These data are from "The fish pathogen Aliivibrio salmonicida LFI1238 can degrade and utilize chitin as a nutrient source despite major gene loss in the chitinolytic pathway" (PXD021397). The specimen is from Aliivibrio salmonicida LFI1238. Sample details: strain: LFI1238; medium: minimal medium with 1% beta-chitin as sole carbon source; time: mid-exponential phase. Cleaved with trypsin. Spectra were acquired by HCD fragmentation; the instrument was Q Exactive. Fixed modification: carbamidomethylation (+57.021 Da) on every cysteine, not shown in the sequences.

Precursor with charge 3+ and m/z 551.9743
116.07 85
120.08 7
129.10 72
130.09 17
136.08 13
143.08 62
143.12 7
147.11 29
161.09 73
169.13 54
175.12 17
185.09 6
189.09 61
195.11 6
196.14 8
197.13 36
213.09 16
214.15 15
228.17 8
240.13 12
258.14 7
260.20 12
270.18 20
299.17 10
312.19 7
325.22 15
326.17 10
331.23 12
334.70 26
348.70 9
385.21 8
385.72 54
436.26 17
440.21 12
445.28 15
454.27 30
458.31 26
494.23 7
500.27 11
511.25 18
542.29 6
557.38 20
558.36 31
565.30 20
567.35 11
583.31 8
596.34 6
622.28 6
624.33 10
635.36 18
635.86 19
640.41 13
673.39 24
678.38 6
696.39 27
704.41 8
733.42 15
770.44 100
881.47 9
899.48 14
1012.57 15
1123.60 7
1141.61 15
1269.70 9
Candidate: STPVKEIEPDLNALK (prob. 99%)
Modifications: none | Formula: C73H124N18O25 | Precursor error: +1.6 ppm | Cleavages seen: 12 of 14 | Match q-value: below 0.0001 | Protein: Outer membrane assembly protein (VSAL_I2229, B6EIY8) | Residues: 418-432 | Species: Aliivibrio salmonicida | Precursor neutral mass: 1652.901 Da
What each peak is:
ion	m/z
y1-H2O	129.10
y1-NH3	130.09
y1	147.11
a2	161.09
PV-CO internal	169.13
PD-CO internal	185.09
b2	189.09
PV internal	197.13
PD internal	213.09
VK internal	228.17
a3	258.14
y2	260.20
LNA internal	299.17
PVK internal	325.22
PDL internal	326.17
y3	331.23
b4	385.21
y7(2+)	385.72
PDLN internal	440.21
y4	445.28
PVKE internal	454.27
KEIE internal	500.27
PDLNA internal	511.25
y5	558.36
PVKEI internal	567.35
b6-H2O	624.33
y11(2+)	635.36
y11(2+) isotope	635.86
y6	673.39
PVKEIE internal	696.39
y13(2+)	733.42
y7	770.44
y8-H2O	881.47
y8	899.48
y9	1012.57
y10-H2O	1123.60
y10	1141.61
y11	1269.70